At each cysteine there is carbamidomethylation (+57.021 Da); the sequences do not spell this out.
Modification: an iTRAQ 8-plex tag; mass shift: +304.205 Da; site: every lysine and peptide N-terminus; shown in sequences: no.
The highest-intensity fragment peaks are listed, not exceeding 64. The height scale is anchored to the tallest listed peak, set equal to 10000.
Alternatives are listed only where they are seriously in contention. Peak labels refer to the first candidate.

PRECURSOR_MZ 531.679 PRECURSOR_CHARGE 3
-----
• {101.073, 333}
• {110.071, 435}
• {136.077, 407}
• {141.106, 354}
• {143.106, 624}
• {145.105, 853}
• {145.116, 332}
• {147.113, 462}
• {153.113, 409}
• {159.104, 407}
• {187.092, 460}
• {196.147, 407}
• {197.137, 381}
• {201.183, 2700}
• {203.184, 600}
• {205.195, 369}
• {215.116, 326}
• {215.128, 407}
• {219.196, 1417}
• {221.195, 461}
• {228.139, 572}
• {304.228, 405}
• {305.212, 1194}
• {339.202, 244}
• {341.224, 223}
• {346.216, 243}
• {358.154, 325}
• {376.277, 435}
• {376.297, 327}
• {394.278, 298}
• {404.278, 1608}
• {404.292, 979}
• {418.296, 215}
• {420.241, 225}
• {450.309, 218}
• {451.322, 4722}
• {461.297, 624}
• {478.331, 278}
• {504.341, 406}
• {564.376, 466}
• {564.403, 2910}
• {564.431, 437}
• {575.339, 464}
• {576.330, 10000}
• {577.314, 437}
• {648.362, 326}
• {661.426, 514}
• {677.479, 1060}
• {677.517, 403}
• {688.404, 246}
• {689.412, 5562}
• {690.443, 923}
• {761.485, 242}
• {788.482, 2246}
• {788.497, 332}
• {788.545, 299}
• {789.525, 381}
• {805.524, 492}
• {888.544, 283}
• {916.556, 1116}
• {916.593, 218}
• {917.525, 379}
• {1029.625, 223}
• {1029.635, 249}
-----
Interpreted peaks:
mz,ion
305.212,tag ion
404.278,b1
451.322,y1
461.297,b2
564.403,y2
576.330,b3
677.479,y3
689.412,b4
788.482,b5
888.544,a6
916.556,b6
1029.625,b7
Proposed peptide: VGDIVQLLK
Posterior probability: 0.99
PTMs: only the fixed ones
Formula: C59[13C]14H129N17[15N]2O19
Monoisotopic mass: 1592.0123 Da
Bonds covered: 8 of 8
Order not fixed by the main ion series: none

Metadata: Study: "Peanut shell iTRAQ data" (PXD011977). Species: Arachis hypogaea. Cleavage enzyme: trypsin. Tandem mass spectra were obtained on TripleTOF 5600.